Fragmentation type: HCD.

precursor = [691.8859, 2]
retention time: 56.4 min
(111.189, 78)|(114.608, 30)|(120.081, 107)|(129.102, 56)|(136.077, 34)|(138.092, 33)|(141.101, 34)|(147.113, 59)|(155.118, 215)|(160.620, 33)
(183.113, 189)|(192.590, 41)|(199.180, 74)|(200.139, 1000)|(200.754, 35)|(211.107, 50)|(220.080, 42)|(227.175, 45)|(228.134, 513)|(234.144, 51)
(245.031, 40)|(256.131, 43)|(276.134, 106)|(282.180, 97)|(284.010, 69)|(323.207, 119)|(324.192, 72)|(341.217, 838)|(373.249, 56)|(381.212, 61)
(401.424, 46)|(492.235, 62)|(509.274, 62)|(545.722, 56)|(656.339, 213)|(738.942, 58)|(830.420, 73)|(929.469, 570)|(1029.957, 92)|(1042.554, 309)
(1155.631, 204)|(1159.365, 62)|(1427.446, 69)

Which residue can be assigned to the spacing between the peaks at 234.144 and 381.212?
Delta = 147.068; match: phenylalanine (F) (residue mass 147.068).

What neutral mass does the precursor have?
1381.757 Da, which is the difference m/z − 1.00728 multiplied by 2.

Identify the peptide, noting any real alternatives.
NLLLSSVFQFSK
How sure: very high

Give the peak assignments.
120.081 is Imm-F; 129.102 is y1-H2O; 147.113 is y1; 199.180 is int(LL-CO); 200.139 is a2; 211.107 is b2-NH3; 227.175 is int(LL); 228.134 is b2; 234.144 is y2; 276.134 is int(FQ); 323.207 is b3-H2O; 324.192 is b3-NH3; 341.217 is b3; 381.212 is y3; 509.274 is y4; 656.339 is y5; 929.469 is y8; 1042.554 is y9; 1155.631 is y10